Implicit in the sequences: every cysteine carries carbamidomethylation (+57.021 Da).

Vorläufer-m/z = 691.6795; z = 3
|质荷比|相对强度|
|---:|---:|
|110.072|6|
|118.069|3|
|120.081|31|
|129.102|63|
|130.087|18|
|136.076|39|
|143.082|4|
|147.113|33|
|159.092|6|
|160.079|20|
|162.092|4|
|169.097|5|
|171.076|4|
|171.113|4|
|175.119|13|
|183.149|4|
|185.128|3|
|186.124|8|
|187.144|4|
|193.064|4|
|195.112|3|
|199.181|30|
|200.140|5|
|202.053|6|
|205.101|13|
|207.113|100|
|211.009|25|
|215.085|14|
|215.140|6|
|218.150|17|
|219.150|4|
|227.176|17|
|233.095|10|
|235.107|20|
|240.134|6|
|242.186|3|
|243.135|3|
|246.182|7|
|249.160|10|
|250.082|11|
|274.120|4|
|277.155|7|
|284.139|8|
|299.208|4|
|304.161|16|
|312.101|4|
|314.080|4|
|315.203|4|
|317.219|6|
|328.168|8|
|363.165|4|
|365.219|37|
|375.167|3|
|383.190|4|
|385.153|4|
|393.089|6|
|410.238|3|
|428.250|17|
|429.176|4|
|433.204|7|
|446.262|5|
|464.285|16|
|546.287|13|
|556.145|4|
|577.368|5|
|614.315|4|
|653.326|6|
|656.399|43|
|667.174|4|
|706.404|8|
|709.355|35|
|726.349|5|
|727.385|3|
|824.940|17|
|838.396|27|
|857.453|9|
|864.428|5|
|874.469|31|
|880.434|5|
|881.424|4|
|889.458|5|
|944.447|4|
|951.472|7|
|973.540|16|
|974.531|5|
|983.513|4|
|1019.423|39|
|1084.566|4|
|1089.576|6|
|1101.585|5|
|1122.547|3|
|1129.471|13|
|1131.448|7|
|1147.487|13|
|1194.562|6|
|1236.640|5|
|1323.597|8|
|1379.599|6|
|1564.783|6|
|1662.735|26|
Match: MTLYLKEDQLEYLEER
Confidence: secure
Could also be: none
Monoisotopic mass: 2072.0136 Da | Error: +1.5 ppm | Matched intensity: 20% | Bonds covered: 13 of 15 | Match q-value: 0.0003 | Measured neutral mass: 2072.017 Da
Marked peaks: imm. Y 136.076, y5 709.355, y6 838.396, y2 304.161, b2-H2O 215.085, y1 175.119, y4 546.287, a2 205.101, b2 233.095, b3-H2O 328.168, y10 1323.597, y3 433.204, y7 951.472, y9 1194.562, y12 1564.783, y11++ 726.349, y13++ 864.428, y14+++ 614.315, b9 1122.547

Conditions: In terms of species, the sample is from Brachypodium distachyon. Co-IP eluates run briefly on 12.5% SDS-PAGE, excised as single band, reduced, alkylated, in-gel trypsin digested; nanoLC on C18 PepMap 25 cm, 30 min gradient; Q Exactive HF-X top-15 DDA with HCD. The sample: material: leaf; health: healthy; extract: co-immunoprecipitation eluate, in-gel trypsin digest. Enzyme used for proteolysis: trypsin. The peak lists were processed by MaxQuant, which moves fragments of known charge to their 1+ m/z.